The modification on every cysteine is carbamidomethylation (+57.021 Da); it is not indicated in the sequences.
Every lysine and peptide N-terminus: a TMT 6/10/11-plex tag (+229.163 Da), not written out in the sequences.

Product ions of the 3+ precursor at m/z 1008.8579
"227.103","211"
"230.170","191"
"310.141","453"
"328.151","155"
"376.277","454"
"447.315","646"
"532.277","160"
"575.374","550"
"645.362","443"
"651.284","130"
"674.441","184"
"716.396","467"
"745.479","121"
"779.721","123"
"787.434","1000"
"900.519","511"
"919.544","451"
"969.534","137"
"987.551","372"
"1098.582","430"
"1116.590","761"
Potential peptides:
#1 AACLAALSEPETLTDFWSSAVQAK: 0.99
Mods: only the fixed ones; Calculated monoisotopic mass: 3023.5680 Da; Bond coverage: 13 of 23; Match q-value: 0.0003; From protein: Ubiquitin carboxyl-terminal hydrolase (usp5, Q1MT86); Protein positions: 529-552; Specificity: one end was not made by the enzyme; Residues the ladder does not order: A1-C3, P10-W17
Fragment matches: 376.277 = y_1, 447.315 = y_2, 575.374 = y_3, 674.441 = y_4, 745.479 = y_5, 919.544 = y_7, 532.277 = b_3, 645.362 = b_4, 716.396 = b_5, 787.434 = b_6, 900.519 = b_7, 987.551 = b_8, 1116.590 = b_9, 969.534 = b_8-H2O, 1098.582 = b_9-H2O, 227.103 = EP internal, 310.141 = PET-H2O internal, 328.151 = PET internal, 230.170 = whole tag

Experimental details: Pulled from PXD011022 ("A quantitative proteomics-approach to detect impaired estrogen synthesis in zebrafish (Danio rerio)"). Species: Danio rerio. The sample: material: testis; time: 21 days exposure. Cleaved with trypsin. Source instrument: Q Exactive.